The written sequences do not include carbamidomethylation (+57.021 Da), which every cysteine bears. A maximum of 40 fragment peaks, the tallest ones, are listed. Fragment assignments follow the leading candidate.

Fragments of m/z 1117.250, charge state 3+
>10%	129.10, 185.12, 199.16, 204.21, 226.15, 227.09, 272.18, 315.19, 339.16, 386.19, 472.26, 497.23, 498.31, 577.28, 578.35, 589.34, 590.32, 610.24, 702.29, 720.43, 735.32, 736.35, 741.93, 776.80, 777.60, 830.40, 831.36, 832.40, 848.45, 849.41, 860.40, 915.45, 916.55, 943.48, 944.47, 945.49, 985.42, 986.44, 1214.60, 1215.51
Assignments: y2 (204.21), y5 (577.28), y7 (735.32), y8 (848.45), y9 (985.42), b2 (272.18), b5 (589.34), b6 (702.29), b7 (830.40), b8 (943.48), b8^2 (472.26), b11 (1214.60), b13^2 (720.43), b14^2 (776.80), y1-H2O (129.10), y3-H2O (315.19), y20^3 or y13^2 (741.93), a8 or y25-H2O^3 (915.45), y5+i (578.35), b7+i (831.36), b8+i (944.47), y9+i (986.44)
Possible peptides: {"DRSTELQLPSSPQLITTPTLWHLGTPFEGK": 0.90}
Modified residues: none | Calculated mass: 3348.7354 Da | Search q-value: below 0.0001 | Measured neutral mass: 3348.728 Da | Order taken from the database: D1-R2, S3-E5, P9-S11, P12-Q13, I15-W21, G24-T25, P26-E28, G29-K30

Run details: Conditions of this sample: organism: Salmonella enterica serovar Typhimurium; material: cells; medium: M9CA medium with glucose. The peptides come from proteins digested with trypsin. Tandem mass spectra were obtained on Orbitrap Fusion Lumos. MS2 resolution: low (0.5 m/z tolerance).